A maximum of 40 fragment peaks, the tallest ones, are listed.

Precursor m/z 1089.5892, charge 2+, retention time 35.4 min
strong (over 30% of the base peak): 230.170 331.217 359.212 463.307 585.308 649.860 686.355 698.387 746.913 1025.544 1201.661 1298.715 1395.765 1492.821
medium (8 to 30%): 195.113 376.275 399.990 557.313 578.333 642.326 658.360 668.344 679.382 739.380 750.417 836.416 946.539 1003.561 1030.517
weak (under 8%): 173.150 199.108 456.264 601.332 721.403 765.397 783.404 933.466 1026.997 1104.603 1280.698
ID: [TMT6plex]-EPETPPPPTGPVATDSK[TMT6plex], almost certain
Modified residues: a TMT 6/10/11-plex tag on the N-terminus and a TMT 6/10/11-plex tag on K17; Monoisotopic mass: 2177.1622 Da; Bonds covered: 15 of 16
Peak identities: internal PP = 195.113 | internal TP = 199.108 | tag ion = 230.170 | a1 = 331.217 | b1 = 359.212 | y1 = 376.275 | b2 = 456.264 | y2 = 463.307 | a3 = 557.313 | y3 = 578.333 | b3 = 585.308 | y10^2 = 601.332 | y11^2 = 649.860 | a4 = 658.360 | b4-H2O = 668.344 | y4 = 679.382 | b4 = 686.355 | y12^2 = 698.387 | y13^2 = 746.913 | y5 = 750.417 | b5-H2O = 765.397 | b5 = 783.404 | y7 = 946.539 | y8 = 1003.561 | y9 = 1104.603 | y10 = 1201.661 | y11-H2O = 1280.698 | y11 = 1298.715 | y12 = 1395.765 | y13 = 1492.821

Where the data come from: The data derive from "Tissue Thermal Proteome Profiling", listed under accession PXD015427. Source organism: Rattus norvegicus. Protease used: trypsin. Note that the data were acquired on Q Exactive with HCD fragmentation.